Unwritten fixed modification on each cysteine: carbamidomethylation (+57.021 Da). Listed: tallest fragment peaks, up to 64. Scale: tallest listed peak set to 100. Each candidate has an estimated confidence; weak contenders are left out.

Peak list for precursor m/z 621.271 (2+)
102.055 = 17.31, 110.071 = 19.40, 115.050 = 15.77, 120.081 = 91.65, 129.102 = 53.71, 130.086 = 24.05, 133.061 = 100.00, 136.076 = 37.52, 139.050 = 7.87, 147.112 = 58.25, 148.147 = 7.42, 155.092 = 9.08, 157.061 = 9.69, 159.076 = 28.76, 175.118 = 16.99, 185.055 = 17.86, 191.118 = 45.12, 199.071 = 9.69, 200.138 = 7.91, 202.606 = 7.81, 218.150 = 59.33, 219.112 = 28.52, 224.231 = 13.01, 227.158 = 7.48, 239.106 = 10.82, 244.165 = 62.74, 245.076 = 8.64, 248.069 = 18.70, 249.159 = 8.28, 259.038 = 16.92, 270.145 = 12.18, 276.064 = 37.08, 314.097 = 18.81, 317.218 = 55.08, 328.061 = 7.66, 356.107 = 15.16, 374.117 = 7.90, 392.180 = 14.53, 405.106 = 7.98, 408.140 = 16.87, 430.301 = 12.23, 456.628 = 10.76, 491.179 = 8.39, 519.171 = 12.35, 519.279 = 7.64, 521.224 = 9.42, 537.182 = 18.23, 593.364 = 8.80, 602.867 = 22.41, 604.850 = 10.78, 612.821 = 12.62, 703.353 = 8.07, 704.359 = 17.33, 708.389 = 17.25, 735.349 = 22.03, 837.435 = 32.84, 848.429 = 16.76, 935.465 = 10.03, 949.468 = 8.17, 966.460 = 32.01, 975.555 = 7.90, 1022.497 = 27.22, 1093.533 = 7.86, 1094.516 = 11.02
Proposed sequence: DCEEDYIVAK, probability 0.99
Formula: C52H80N12O21S
Bond coverage: 8 of 9
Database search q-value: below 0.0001
Precursor neutral mass: 1240.527 Da
Fragment matches:
102.055 = 17.31 [Imm-E], 110.071 = 19.40 [n/a], 115.050 = 15.77 [n/a], 120.081 = 91.65 [n/a], 129.102 = 53.71 [y1-H2O], 130.086 = 24.05 [y1-NH3], 133.061 = 100.00 [n/a], 136.076 = 37.52 [Imm-Y], 139.050 = 7.87 [n/a], 147.112 = 58.25 [y1], 148.147 = 7.42 [n/a], 155.092 = 9.08 [n/a], 157.061 = 9.69 [n/a], 159.076 = 28.76 [n/a], 175.118 = 16.99 [n/a], 185.055 = 17.86 [n/a], 191.118 = 45.12 [n/a], 199.071 = 9.69 [n/a], 200.138 = 7.91 [y2-H2O], 202.606 = 7.81 [n/a], 218.150 = 59.33 [y2], 219.112 = 28.52 [n/a], 224.231 = 13.01 [n/a], 227.158 = 7.48 [n/a], 239.106 = 10.82 [n/a], 244.165 = 62.74 [n/a], 245.076 = 8.64 [n/a], 248.069 = 18.70 [a2], 249.159 = 8.28 [n/a], 259.038 = 16.92 [n/a], 270.145 = 12.18 [n/a], 276.064 = 37.08 [b2], 314.097 = 18.81 [n/a], 317.218 = 55.08 [y3], 328.061 = 7.66 [n/a], 356.107 = 15.16 [internal EED-H2O], 374.117 = 7.90 [internal EED], 392.180 = 14.53 [internal DYI], 405.106 = 7.98 [b3], 408.140 = 16.87 [internal EDY], 430.301 = 12.23 [y4], 456.628 = 10.76 [n/a], 491.179 = 8.39 [n/a], 519.171 = 12.35 [n/a], 519.279 = 7.64 [n/a], 521.224 = 9.42 [internal EDYI], 537.182 = 18.23 [internal EEDY], 593.364 = 8.80 [y5], 602.867 = 22.41 [n/a], 604.850 = 10.78 [n/a], 612.821 = 12.62 [n/a], 703.353 = 8.07 [n/a], 704.359 = 17.33 [n/a], 708.389 = 17.25 [y6], 735.349 = 22.03 [n/a], 837.435 = 32.84 [y7], 848.429 = 16.76 [n/a], 935.465 = 10.03 [n/a], 949.468 = 8.17 [n/a], 966.460 = 32.01 [n/a], 975.555 = 7.90 [n/a], 1022.497 = 27.22 [n/a], 1093.533 = 7.86 [n/a], 1094.516 = 11.02 [n/a]

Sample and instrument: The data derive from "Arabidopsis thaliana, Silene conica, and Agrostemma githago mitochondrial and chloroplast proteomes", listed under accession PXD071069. Conditions of this sample: organism: Arabidopsis thaliana; strain: Col-0; material: purified chloroplasts from rosette leaves; time: about 9 weeks after sowing; medium: potting mix, short day (10 h light); extract: PreOmics iST lysis, S-trap tryptic digest. Proteolytic enzyme: trypsin. Instrument = Q Exactive HF; fragmentation = HCD.